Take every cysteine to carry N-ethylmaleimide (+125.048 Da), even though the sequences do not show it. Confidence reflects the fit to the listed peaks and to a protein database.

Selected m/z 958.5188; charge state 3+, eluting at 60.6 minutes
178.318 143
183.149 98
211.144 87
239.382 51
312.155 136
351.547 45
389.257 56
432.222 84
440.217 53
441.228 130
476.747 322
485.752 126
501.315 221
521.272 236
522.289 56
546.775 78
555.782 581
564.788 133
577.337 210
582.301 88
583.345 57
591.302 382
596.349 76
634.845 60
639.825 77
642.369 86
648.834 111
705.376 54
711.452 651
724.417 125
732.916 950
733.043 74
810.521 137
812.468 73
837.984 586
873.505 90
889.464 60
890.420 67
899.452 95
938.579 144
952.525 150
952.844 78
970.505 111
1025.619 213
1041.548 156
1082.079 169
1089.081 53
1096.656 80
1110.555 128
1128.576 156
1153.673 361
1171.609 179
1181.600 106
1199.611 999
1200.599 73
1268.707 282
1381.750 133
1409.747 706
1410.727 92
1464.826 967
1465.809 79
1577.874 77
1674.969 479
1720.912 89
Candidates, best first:
- RPASAIDTSAASAPLPVDGASGAVPLPTRK	confident, 99%
Molecular formula: C124H209N37O41
Theoretical neutral mass: 2872.5407 Da
Error: -2.1 ppm
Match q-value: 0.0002
Order taken from the database: R1-I6, T8-S9, P16-V17, G22-A23, P25-L26, P27-K30
Fragment ions:
501.315,y4
711.452,y6
810.521,y7
938.579,y9
1025.619,y10
1096.656,y11
1153.673,y12
577.337,y12²⁺
1268.707,y13
634.845,y13²⁺
1464.826,y15
732.916,y15²⁺
1674.969,y17
837.984,y17²⁺
873.505,y18²⁺
952.525,y20²⁺
1082.079,y23²⁺
596.349,b6
899.452,b9
970.505,b10
485.752,b10²⁺
1041.548,b11
521.272,b11²⁺
1128.576,b12
564.788,b12²⁺
1199.611,b13
648.834,b14²⁺
1409.747,b15
705.376,b15²⁺
1720.912,b18
889.464,b19²⁺
441.228,b9-H2O²⁺
476.747,b10-H2O²⁺
1110.555,b12-H2O
555.782,b12-H2O²⁺
1181.600,b13-H2O
591.302,b13-H2O²⁺
639.825,b14-H2O²⁺
1171.609,a13
1381.750,a15
952.844,prec-NH3³⁺
183.149,internal PL-CO
211.144,internal PL
312.155,internal PVD
440.217,internal PVDGA

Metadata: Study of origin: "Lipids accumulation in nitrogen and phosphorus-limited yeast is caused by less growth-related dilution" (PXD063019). The study covers Yarrowia lipolytica and Rhodotorula toruloides. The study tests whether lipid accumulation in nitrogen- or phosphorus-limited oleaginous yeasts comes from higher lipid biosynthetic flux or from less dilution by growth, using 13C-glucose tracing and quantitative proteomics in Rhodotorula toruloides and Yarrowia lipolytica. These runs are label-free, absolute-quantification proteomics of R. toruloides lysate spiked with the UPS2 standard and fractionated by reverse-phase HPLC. Recorded for this sample: strain: IFO0880; material: cells; method: label-free data-dependent acquisition, Orbitrap Fusion Lumos. The digesting enzyme was trypsin. The peptide ions were fragmented by HCD.